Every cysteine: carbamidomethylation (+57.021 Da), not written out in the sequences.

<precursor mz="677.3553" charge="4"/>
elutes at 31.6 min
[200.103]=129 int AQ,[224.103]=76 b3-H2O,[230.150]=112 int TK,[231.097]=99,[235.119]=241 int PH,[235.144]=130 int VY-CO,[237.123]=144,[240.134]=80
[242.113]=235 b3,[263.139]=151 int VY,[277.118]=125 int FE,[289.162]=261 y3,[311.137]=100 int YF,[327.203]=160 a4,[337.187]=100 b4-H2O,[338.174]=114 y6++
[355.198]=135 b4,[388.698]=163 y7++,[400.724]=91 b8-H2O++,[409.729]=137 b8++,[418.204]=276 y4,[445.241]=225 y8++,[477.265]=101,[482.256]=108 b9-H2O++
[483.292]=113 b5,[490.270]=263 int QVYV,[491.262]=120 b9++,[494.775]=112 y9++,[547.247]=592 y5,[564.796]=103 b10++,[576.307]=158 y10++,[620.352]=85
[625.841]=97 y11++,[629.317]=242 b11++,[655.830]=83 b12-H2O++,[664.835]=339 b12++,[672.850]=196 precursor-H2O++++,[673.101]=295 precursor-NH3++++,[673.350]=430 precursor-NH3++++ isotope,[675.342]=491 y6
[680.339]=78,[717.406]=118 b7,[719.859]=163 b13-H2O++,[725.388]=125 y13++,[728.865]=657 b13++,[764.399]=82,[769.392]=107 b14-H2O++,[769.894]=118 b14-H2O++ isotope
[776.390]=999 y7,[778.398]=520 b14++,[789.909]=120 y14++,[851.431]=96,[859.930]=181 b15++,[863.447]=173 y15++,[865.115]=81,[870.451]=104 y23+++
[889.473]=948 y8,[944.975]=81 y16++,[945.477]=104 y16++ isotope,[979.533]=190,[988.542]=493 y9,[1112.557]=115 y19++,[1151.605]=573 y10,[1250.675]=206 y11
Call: PGSIKPHTYFEAQVYVLTKEEGGR [99%]
Mods: none | Elemental formula: C123H188N32O37 | Calculated monoisotopic mass: 2705.3813 Da | Mass error: +4.0 ppm | Matched intensity: 92% | Bond coverage: 19 of 23 | Precursor neutral mass: 2705.392 Da

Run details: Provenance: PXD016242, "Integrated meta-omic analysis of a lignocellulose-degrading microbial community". Sample conditions: organism: SEM1b microbial consortium (Ruminiclostridium thermocellum, Coprothermobacter proteolyticus, Methanothermobacter thermautotrophicus and others); material: cells from culture; medium: spruce cellulose medium; time: 23 h. The protease used was trypsin. Fragmentation by HCD; spectra measured on Q Exactive.